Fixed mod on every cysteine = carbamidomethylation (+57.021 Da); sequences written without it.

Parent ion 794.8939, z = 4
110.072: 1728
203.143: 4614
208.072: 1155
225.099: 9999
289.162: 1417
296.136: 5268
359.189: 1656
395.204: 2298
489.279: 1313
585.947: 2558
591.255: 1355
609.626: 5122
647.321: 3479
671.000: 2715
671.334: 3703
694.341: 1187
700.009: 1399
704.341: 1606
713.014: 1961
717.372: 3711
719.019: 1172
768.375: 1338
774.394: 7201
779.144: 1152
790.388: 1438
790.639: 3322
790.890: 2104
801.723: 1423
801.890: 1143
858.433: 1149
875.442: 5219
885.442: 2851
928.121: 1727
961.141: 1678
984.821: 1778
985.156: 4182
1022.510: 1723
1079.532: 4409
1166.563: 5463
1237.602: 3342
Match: SHAVGTAGDM[+15.9949]HTLLPGHGALASGFTGPMSLGGR
Probability: 0.99
Mods: oxidation on M10
Formula: C135H214N42O43S2
Theoretical neutral mass: 3175.5291 Da
Protein match: Transcription factor E2-alpha (TCF3, P15923)
Protein positions: 406-438
Neutral mass: 3175.546 Da
Stretches of unproven order: S1-H2, G5-T12, P15-G18, P27-M28, S29-L30, G31-R33
Fragment ions: 110.072 = imm H, 225.099 = b2, 289.162 = y3, 296.136 = b3, 359.189 = y7++, 395.204 = b4, 489.279 = y5, 585.947 = b18+++, 591.255 = b12++, 609.626 = b19+++, 647.321 = b20+++, 671.000 = b21+++, 671.334 = b21+++ iso1, 700.009 = b22+++, 704.341 = b14++, 717.372 = y7, 719.019 = b23+++, 774.394 = y8, 790.388 = p-H2O++++, 790.639 = p-NH3++++, 790.890 = p-NH3++++ iso1, 801.723 = b25+++, 875.442 = y9, 885.442 = y19++, 928.121 = y29+++, 961.141 = y30+++, 984.821 = y31+++, 985.156 = y31+++ iso1, 1022.510 = y10, 1079.532 = y11, 1166.563 = y12, 1237.602 = y13

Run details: organism=Homo sapiens. Experimental condition: strain: U2OS; material: cells; method: Q Exactive HF; fraction: F6. Protein cleavage by trypsin. How were the ions fragmented? By HCD.